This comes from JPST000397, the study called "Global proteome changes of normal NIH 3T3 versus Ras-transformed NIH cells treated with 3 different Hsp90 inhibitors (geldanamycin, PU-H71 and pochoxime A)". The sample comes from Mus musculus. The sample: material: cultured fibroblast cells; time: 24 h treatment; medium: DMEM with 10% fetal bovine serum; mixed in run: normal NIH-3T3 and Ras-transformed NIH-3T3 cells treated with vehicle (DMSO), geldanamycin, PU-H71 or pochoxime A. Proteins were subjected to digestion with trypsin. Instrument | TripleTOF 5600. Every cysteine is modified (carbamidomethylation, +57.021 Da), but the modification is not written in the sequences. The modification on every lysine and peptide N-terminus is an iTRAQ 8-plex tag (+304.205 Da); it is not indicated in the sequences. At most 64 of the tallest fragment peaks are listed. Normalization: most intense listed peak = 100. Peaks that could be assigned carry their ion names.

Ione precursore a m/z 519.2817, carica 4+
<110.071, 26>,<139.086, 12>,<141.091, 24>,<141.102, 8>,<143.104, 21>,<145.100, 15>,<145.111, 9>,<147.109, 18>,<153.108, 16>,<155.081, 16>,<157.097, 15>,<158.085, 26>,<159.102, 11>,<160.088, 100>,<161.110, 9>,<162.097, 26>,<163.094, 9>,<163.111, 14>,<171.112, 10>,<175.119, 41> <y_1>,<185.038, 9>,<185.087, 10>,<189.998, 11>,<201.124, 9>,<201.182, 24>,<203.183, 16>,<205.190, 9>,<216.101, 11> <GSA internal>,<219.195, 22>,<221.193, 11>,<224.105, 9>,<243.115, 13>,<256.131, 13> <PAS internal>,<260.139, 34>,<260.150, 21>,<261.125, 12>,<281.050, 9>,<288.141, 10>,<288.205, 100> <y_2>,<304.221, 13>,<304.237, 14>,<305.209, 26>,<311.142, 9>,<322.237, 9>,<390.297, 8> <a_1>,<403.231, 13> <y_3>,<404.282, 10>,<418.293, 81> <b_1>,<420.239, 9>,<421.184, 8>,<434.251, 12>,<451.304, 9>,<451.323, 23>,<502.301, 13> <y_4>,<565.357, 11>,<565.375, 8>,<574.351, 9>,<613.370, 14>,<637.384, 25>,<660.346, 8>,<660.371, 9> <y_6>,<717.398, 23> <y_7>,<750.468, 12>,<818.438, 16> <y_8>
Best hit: LPSGSGPASPTTGSAVDIR
Probability correct: 90%
Next best: nothing close
Mods: only the fixed ones | Chemical formula: C81[13C]7H148N25[15N]O31 | Monoisotopic mass: 2073.1009 Da | Intensity explained: 28% | Cleavages seen: 8 of 18 | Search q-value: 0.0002 | Source protein: AHNAK nucleoprotein (Ahnak, E9Q616) | Taxon: Mus musculus